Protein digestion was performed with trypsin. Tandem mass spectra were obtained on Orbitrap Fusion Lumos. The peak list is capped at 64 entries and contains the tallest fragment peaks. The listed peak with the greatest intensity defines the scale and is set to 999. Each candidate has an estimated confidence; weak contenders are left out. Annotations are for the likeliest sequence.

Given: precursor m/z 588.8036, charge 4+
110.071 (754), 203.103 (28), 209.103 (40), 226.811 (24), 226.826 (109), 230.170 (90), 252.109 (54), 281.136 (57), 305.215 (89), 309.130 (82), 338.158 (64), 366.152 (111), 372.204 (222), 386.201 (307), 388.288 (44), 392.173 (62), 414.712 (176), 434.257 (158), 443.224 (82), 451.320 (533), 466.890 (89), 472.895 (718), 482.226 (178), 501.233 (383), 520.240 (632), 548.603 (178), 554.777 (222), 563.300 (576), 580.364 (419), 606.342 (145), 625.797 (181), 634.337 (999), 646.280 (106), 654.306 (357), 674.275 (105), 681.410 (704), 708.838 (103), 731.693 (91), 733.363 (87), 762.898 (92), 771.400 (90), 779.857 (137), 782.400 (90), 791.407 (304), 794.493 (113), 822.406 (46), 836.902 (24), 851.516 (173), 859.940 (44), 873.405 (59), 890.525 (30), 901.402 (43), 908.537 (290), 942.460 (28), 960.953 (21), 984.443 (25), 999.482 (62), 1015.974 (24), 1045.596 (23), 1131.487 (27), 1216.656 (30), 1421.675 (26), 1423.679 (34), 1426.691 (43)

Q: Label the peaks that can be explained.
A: 110.071 [H immonium], 209.103 [AH internal], 252.109 [HGG internal], 305.215 [cleaved tag], 309.130 [HGGG internal], 386.201 [b4²⁺], 414.712 [b5²⁺], 434.257 [b1], 443.224 [b6²⁺], 451.320 [y1], 482.226 [b13³⁺], 501.233 [b14³⁺], 520.240 [b15³⁺], 563.300 [b2], 580.364 [y2], 606.342 [a3], 625.797 [b11²⁺], 634.337 [b3], 654.306 [b12²⁺], 681.410 [y3], 762.898 [y14²⁺], 771.400 [b4], 779.857 [b15²⁺], 782.400 [y15-H2O²⁺], 791.407 [y15²⁺], 794.493 [y4], 851.516 [y5], 859.940 [y16²⁺], 890.525 [y6-H2O], 908.537 [y6], 942.460 [b7], 999.482 [b8], 1045.596 [y7], 1216.656 [y10]

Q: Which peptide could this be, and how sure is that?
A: (tmtpro)-EEAHGGGGHGGGHGGLTEK(tmtpro)
Estimated confidence: 0.99
Other possibilities: n/a

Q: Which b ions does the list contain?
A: b1, b2, b3, b4, b5, b6, b7, b8, b11, b12, b13, b14 and b15.

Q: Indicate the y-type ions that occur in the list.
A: y1, y2, y3, y4, y5, y6, y7, y10, y14, y15 and y16.

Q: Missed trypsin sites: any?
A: No.

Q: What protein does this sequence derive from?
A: Fibronectin type-III domain-containing protein (Bd3610, Q6MHD9), residues 23 to 41.